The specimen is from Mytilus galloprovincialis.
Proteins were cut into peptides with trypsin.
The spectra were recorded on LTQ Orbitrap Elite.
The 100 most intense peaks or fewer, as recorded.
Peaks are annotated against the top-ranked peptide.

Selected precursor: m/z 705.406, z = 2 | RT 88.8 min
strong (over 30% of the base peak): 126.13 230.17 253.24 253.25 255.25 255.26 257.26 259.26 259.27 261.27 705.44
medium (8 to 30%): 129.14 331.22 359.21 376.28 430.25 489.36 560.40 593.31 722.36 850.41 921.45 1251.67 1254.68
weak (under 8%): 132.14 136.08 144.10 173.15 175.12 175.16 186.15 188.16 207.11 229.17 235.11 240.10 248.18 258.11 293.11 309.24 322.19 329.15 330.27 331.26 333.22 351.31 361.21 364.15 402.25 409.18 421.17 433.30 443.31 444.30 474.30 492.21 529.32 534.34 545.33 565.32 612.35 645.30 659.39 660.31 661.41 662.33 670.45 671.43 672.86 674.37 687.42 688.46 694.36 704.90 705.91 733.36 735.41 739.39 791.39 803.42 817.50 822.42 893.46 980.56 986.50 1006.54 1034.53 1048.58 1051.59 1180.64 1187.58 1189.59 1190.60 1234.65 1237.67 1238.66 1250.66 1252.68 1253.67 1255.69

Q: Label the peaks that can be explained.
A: tag reporter = 126.13 | tag reporter = 129.14 | imm. Y = 136.08 | whole tag = 230.17 | internal-EQA = 329.15 | a1 = 331.22 | b1 = 359.21 | internal-AYE = 364.15 | y1 = 376.28 | a2 = 402.25 | internal-YEQ = 421.17 | b2 = 430.25 | y2 = 489.36 | internal-AYEQ = 492.21 | y3 = 560.40 | a3 = 565.32 | b3 = 593.31 | y4-H2O = 670.45 | y4-NH3 = 671.43 | y4 = 688.46 | a4 = 694.36 | b4 = 722.36 | y5 = 817.50 | a5 = 822.42 | b5 = 850.41 | a6 = 893.46 | b6 = 921.45 | y6 = 980.56 | a7 = 1006.54 | b7 = 1034.53 | y7 = 1051.59

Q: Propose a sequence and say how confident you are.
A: (+229.16)-EAYEQALK(+229.16) (prob. 0.99)

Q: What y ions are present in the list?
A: y1, y2, y3, y4, y5, y6 and y7.

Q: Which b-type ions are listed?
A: b1, b2, b3, b4, b5, b6 and b7.

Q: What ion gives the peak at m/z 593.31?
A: Ion b3 is the peak at m/z 593.31: the first 3 residues (EAY), charge 1+.